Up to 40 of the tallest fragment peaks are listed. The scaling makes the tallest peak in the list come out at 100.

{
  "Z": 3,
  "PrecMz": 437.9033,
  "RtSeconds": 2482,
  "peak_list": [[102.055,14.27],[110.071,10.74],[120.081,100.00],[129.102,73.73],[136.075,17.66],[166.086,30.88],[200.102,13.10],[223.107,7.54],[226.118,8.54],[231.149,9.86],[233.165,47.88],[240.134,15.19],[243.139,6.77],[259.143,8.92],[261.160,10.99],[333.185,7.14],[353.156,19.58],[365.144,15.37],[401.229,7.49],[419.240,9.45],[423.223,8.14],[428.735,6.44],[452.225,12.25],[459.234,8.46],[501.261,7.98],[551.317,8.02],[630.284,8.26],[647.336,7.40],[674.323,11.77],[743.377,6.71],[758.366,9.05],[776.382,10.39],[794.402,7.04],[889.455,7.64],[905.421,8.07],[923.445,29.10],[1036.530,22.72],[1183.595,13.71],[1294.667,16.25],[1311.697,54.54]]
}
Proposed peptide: KFIEENKEKF
Confidence: firm, 99%
Next best: n/a
Mods: none
Precursor error: +0.8 ppm
Backbone bonds with an ion: 8 of 9
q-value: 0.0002
Observed mass: 1310.688 Da
Peaks accounted for:
102.055 → imm. E
120.081 → imm. F
166.086 → y1
259.143 → b2-NH3
333.185 → y5^2
423.223 → y3
551.317 → y4
647.336 → b5
743.377 → b6-H2O
794.402 → y6
923.445 → y7
1036.530 → y8
1183.595 → y9
1311.697 → p

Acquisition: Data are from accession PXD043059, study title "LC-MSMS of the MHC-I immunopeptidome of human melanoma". The sample analysed here came from Homo sapiens. Was there a digestion step? No, the peptides were measured without protease treatment. MS instrument: orbitrap.